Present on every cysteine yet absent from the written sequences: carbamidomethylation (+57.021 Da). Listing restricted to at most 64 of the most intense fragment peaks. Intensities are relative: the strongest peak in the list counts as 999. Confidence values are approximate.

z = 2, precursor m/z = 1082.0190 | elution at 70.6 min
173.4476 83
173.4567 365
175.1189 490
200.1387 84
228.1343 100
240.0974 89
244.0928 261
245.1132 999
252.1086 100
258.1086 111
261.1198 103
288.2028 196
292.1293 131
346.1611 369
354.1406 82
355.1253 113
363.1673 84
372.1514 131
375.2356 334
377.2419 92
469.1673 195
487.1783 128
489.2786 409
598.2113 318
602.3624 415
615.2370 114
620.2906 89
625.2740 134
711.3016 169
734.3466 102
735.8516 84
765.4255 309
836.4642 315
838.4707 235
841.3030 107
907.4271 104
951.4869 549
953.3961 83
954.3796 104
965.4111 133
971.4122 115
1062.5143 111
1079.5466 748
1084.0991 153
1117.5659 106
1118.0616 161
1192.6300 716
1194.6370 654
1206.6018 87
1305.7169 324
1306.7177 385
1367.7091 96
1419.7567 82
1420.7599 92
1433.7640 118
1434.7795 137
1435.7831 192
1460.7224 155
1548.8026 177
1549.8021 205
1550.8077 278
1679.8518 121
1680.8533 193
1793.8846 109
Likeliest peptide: GGEQNEDQLLQDAYLNSLR (prob. 99%)
Elemental formula: C90H143N27O35
Calculated monoisotopic mass: 2162.0240 Da
Precursor error: -0.3 ppm
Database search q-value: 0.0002
Protein: O-acetyl-ADP-ribose deacetylase (ymdB, P0A8D8)
Measured neutral mass: 2162.023 Da
Order taken from the database: G1-E3, N5-E6
Fragment ions:
175.1189  y1
200.1387  internal LN-CO
228.1343  internal LN
240.0974  internal EQ-H2O
244.0928  b3
258.1086  internal EQ
288.2028  y2
354.1406  b4-H2O
355.1253  b4-NH3
372.1514  b4
375.2356  y3
469.1673  b5-NH3
487.1783  internal QNED
489.2786  y4
598.2113  b6-NH3
602.3624  y5
615.2370  b6
765.4255  y6
836.4642  y7
841.3030  b8-NH3
951.4869  y8
953.3961  b9-H2O
954.3796  b9-NH3
971.4122  b9
1062.5143  y9-NH3
1079.5466  y9
1192.6300  y10
1305.7169  y11
1306.7177  y11 M+1
1433.7640  y12
1434.7795  y12 M+1
1435.7831  y12 M+2
1548.8026  y13
1549.8021  y13 M+1
1550.8077  y13 M+2

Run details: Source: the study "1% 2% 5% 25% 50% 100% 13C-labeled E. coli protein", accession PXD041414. The material is from Escherichia coli. Escherichia coli was grown in M9 medium with glucose at several 13C atom abundances (natural abundance up to 99%) to provide partially labelled proteomes for developing and testing Aerith, a software tool that simulates and visualises isotopic envelopes of labelled peptides and metabolites. A few 50% runs were re-acquired with different precursor isolation windows. Sample conditions: material: cells; medium: M9 minimal medium with glucose; extract: TCA-acetone protein extract, FASP tryptic digest; treatment: 13C-glucose labelling; dose: 5% 13C atom abundance. Digestion protease: trypsin. For these measurements the instrument was Orbitrap Fusion and fragmentation was done by HCD.